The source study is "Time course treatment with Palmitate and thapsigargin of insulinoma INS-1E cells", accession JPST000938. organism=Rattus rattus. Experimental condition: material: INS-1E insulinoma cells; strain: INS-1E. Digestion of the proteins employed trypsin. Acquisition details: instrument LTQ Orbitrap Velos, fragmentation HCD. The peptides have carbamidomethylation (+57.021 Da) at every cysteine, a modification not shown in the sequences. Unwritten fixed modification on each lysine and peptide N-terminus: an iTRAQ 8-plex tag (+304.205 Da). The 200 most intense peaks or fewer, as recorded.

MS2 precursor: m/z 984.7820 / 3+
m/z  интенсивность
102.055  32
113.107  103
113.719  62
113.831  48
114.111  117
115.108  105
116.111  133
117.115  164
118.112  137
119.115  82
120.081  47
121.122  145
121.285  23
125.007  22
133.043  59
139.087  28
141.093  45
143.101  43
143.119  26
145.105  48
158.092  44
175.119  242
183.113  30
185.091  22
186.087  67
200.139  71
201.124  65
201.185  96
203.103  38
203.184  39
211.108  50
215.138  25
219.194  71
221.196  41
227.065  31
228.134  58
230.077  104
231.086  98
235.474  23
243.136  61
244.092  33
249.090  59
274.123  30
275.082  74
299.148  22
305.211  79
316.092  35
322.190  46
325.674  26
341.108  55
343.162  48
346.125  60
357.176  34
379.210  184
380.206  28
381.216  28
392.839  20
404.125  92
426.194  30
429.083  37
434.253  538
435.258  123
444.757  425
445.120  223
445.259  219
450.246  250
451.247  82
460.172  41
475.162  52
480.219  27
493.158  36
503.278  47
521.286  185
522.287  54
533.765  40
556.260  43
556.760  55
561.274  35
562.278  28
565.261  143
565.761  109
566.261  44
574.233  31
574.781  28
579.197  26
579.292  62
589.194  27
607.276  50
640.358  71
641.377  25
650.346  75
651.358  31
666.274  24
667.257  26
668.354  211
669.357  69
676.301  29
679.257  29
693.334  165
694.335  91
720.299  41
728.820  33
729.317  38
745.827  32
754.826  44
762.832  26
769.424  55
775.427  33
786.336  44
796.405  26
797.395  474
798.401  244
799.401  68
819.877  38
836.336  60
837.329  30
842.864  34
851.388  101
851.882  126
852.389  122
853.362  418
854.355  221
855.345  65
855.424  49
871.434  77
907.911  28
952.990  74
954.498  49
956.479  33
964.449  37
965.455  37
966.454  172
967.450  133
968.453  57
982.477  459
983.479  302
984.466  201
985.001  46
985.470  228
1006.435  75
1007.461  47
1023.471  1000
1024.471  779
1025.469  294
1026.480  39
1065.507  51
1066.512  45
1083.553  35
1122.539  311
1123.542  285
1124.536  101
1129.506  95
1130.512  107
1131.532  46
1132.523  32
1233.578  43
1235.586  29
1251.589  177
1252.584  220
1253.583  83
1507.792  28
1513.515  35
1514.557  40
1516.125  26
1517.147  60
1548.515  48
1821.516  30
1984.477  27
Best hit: ESFEGQM[+15.9949]TEDNIEVGICNEAGFR [0.99]
Theoretical neutral mass: 2951.3220 Da; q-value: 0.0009; From protein: Proteasome subunit alpha type-2 (Psma2, P17220)
Matched peaks: 175.12 y1; 322.19 y2; 379.21 y3; 450.25 y4; 579.29 y5; 693.33 y6; 853.36 y7; 966.45 y8; 1023.47 y9; 1122.54 y10; 1251.59 y11; 434.25 b1; 521.29 b2; 668.35 b3; 797.40 b4; 982.48 b6; 1129.51 b7; 158.09 y1-NH3; 561.27 y5-H2O; 676.30 y6-NH3; 836.34 y7-NH3; 1006.44 y9-NH3; 1233.58 y11-H2O; 503.28 b2-H2O; 650.35 b3-H2O; 964.45 b6-H2O; 965.46 b6-NH3; 1065.51 b7-CH4SO; 640.36 a3; 186.09 int GQ; 200.14 int NI-CO; 215.14 int IE-CO; 228.13 int NI; 230.08 int DN; 243.14 int IE; 244.09 int NE; 249.09 int M[+15.9949]T; 274.12 int IC; 275.08 int CN; 343.16 int DNI; 346.13 int TED; 357.18 int NIE; 404.13 int CNE; 460.17 int TEDN; 475.16 int CNEA; 493.16 int M[+15.9949]TED; 102.06 Imm-E; 133.04 Imm-C(cam); 305.21 intact tag; 113.11 reporter; 114.11 reporter; 115.11 reporter; 116.11 reporter; 117.12 reporter; 118.11 reporter; 119.12 reporter; 121.12 reporter; 380.21 y3 iso1; 435.26 b1 iso1; 451.25 y4 iso1; 522.29 b2 iso1; 651.36 b3-H2O iso1; 669.36 b3 iso1; 694.34 y6 iso1; 798.40 b4 iso1; 799.40 b4 iso2; 837.33 y7-NH3 iso1; 854.36 y7 iso1; 855.35 y7 iso2; 967.45 y8 iso1; 968.45 y8 iso2; 983.48 b6 iso1; 984.47 b6 iso2; 985.47 b6 iso3; 1024.47 y9 iso1; 1025.47 y9 iso2; 1026.48 y9 iso3; 1066.51 b7-CH4SO iso1; 1123.54 y10 iso1; 1124.54 y10 iso2; 1130.51 b7 iso1; 1131.53 b7 iso2; 1132.52 b7 iso3; 1252.58 y11 iso1; 1253.58 y11 iso2